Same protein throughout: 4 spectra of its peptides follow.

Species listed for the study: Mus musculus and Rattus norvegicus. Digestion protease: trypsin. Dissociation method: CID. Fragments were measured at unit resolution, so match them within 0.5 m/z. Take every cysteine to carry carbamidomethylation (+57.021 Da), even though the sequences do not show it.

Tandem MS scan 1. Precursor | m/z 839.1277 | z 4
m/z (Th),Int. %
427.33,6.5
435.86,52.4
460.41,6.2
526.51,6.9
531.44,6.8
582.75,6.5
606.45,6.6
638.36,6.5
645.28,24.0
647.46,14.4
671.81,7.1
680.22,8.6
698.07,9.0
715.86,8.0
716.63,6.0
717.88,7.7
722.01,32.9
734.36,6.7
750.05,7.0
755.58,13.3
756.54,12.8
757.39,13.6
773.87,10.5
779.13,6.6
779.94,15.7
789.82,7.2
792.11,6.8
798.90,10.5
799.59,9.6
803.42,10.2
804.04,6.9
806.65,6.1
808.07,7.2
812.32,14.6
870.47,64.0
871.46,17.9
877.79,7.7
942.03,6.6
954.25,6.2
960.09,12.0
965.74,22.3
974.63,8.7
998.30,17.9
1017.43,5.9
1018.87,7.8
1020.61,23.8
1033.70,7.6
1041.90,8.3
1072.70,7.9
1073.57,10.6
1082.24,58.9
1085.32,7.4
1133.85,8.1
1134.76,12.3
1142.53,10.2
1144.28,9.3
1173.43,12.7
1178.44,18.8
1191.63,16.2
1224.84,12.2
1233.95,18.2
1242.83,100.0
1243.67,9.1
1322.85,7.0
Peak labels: 435.86 is y8(2+), 460.41 is y4, 531.44 is y5, 645.28 is y6, 722.01 is y20(3+), 755.58 is y21(3+) or y7-H2O, 779.94 is b14(2+) or b21-H2O(3+), 870.47 is y8, 871.46 is y8 M+1, 965.74 is b26(3+), 998.30 is y18(2+), 1020.61 is b18(2+), 1033.70 is y19(2+), 1041.90 is b28(3+), 1082.24 is y20(2+), 1085.32 is b19(2+), 1142.53 is b20(2+), 1173.43 is b10-H2O, 1178.44 is b21(2+), 1191.63 is b10, 1242.83 is b22(2+)
Potential peptides:
#1 ENDVKPDYETPAAQCAHLEDAEPQNADIGR (near certain)

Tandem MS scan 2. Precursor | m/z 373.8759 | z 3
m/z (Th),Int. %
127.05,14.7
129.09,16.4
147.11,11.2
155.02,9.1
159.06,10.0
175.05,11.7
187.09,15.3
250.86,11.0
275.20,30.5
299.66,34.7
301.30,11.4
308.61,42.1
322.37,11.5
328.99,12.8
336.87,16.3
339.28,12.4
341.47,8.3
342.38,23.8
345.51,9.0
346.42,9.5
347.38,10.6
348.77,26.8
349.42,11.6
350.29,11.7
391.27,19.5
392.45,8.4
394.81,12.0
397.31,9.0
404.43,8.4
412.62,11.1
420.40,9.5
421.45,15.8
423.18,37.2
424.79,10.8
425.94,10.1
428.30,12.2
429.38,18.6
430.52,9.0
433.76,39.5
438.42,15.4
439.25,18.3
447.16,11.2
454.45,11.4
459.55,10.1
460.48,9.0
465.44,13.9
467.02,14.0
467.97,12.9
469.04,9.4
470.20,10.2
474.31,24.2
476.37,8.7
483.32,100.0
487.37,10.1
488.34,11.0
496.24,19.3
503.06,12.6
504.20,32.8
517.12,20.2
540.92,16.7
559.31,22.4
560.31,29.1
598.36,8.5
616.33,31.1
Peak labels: 127.05 is a2, 147.11 is y1, 155.02 is b2, 275.20 is y2, 301.30 is b6(2+), 308.61 is y5(2+), 391.27 is b4, 423.18 is b8(2+), 433.76 is y7(2+), 483.32 is y8(2+), 487.37 is b9(2+), 504.20 is b5, 616.33 is y5
Potential peptides:
#1 GPVHLPEDKK (near certain)

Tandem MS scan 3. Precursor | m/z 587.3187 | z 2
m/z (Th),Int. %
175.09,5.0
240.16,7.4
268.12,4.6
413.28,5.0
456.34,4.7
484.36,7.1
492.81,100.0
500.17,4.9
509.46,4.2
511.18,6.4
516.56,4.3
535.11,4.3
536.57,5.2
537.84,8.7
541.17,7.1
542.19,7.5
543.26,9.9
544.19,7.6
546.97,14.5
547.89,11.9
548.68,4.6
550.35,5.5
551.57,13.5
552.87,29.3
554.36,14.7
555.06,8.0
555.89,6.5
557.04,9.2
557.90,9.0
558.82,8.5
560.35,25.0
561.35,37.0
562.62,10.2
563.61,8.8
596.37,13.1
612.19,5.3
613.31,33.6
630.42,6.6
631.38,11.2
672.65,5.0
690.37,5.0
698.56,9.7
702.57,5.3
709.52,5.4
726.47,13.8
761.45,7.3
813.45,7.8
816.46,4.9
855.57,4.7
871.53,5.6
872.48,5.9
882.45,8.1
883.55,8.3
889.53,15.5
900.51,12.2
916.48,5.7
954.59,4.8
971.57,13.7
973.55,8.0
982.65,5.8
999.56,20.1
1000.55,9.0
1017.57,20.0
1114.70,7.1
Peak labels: 175.09 is y1, 268.12 is b2-NH3, 413.28 is b3, 456.34 is a4, 484.36 is b4, 509.46 is y9(2+), 543.26 is y5-H2O, 561.35 is y5, 596.37 is b5-NH3, 613.31 is b5, 690.37 is y6, 709.52 is b6-NH3, 726.47 is b6, 761.45 is y7, 813.45 is b7, 871.53 is y8-H2O, 882.45 is b8-H2O, 883.55 is b8-NH3, 889.53 is y8, 900.51 is b8, 971.57 is a9, 982.65 is b9-NH3, 999.56 is b9, 1017.57 is y9
Potential peptides:
#1 RQQAELSSVR (near certain)

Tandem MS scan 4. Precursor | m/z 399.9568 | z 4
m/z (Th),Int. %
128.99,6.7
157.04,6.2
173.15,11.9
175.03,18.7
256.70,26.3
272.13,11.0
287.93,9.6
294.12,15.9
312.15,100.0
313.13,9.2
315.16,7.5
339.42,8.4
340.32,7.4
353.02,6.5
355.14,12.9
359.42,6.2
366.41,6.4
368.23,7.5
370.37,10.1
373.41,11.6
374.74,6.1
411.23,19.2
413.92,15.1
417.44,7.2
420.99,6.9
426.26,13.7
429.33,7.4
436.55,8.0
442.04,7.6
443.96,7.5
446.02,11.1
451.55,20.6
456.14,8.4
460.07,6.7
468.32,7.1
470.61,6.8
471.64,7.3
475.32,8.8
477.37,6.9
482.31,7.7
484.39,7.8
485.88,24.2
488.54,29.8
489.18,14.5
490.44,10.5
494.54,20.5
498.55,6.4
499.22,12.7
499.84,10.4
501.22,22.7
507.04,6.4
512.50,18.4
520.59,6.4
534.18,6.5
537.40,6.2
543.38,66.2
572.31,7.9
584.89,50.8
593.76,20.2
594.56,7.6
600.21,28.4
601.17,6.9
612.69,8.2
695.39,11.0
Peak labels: 175.03 is y1, 256.70 is y4(2+), 272.13 is b2, 294.12 is y2-H2O, 312.15 is y2, 411.23 is y3, 485.88 is b8(2+), 499.22 is y8(2+), 501.22 is b4, 543.38 is b9(2+), 572.31 is a5, 584.89 is b10-H2O(2+), 593.76 is b10(2+), 600.21 is b5, 601.17 is b5 M+1
Potential peptides:
#1 RDDNVKELDTVHR (near certain)

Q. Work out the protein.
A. Pleckstrin homology domain containing, family A member 5 (Plekha5, E9Q6H8, Mus musculus).

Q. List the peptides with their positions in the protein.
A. RQQAELSSVR (634-643), GPVHLPEDKK (943-952), RDDNVKELDTVHR (1113-1125), ENDVKPDYETPAAQCAHLEDAEPQNADIGR (1126-1155).

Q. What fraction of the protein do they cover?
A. Sequence coverage is 5% (63 of 1269 residues).